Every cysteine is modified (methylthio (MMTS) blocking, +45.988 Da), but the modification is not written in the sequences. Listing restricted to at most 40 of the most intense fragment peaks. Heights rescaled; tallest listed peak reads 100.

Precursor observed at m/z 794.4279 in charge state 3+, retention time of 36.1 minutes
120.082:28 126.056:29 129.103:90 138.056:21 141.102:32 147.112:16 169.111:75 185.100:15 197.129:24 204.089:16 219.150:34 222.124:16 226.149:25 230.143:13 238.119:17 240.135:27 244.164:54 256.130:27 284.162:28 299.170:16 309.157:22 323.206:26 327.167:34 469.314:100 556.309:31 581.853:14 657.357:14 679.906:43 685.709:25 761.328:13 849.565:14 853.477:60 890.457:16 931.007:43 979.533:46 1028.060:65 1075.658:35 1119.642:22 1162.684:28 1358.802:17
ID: APASPPPPKEEVAEKPVTPSQPK
Reliability: good
Mods: none | Elemental formula: C107H173N27O34 | Mass error: -0.8 ppm | Bonds covered: 9 of 22 | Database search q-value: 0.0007 | Neutral mass: 2380.262 Da
Ion assignments: 129.103 [y1-H2O+], 141.102 [a2+], 147.112 [y1+], 222.124 [b3-H2O+], 238.119 [internal-PAS-H2O], 240.135 [b3+], 244.164 [y2+], 256.130 [internal-PAS], 299.170 [a4+], 309.157 [b4-H2O+], 323.206 [internal-PPK], 327.167 [b4+], 556.309 [y5+], 657.357 [y6+], 853.477 [y8+], 931.007 [y17++], 979.533 [y18++], 1028.060 [y19++]
Further peaks fit a co-eluting peptide: KTPVSPEPAVIPPKK (2+), giving 469.314 [y4+], 1075.658 [y10+], 1119.642 [b11+], 1162.684 [y11+], 1358.802 [y13+]

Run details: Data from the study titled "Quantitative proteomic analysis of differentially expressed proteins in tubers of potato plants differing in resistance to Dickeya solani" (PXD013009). Sample origin: Solanum tuberosum. Lyophilized tuber tissue solubilized in ammonium bicarbonate/SDS, acetone precipitated, Lys-C and trypsin digested; nanoACQUITY BEH C18 nano-LC (5-35% acetonitrile, 180 min) coupled to Q Exactive, data-dependent MS/MS. The sample: material: tuber tissue. Proteins were cut into peptides with trypsin. Mass spectrometer used: Q Exactive.